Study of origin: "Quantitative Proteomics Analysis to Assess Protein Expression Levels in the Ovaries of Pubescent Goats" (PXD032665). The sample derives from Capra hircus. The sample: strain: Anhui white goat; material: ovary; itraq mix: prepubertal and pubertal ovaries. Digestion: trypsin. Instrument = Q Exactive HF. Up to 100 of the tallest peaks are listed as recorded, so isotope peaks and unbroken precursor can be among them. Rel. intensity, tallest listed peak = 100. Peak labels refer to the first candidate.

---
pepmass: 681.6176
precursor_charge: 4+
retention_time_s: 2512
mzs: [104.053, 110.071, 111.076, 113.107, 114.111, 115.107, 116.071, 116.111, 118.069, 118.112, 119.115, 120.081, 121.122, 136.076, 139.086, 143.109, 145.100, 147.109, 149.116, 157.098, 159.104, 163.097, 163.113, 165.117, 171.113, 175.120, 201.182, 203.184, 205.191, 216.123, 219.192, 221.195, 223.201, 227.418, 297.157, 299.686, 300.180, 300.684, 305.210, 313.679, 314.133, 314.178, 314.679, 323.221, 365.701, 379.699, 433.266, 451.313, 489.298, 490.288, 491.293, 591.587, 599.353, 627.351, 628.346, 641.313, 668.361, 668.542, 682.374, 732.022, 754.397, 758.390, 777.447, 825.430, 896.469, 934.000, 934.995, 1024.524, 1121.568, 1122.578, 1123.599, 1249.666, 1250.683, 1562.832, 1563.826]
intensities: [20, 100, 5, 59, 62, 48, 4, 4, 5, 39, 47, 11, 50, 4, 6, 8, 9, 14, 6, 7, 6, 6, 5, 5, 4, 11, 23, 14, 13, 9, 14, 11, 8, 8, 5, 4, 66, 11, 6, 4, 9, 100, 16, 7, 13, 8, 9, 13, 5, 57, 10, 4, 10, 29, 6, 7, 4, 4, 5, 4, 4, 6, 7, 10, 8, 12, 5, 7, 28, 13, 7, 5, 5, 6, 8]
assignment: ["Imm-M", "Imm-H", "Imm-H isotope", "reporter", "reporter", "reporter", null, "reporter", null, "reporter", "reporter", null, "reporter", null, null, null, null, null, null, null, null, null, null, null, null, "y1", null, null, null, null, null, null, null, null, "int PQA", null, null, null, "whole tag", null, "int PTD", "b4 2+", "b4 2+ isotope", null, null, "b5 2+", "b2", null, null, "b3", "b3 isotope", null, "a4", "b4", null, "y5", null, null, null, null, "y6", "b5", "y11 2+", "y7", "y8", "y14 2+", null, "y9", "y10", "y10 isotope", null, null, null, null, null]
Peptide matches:
1) (itraq8)-GAGHMVPTDK(itraq8)PQAALTMFSR	secure, 99%
Molecular formula: C105[13C]14H195N33[15N]2O33S2 | Mass error: -3.5 ppm | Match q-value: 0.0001 | Neutral mass: 2722.441 Da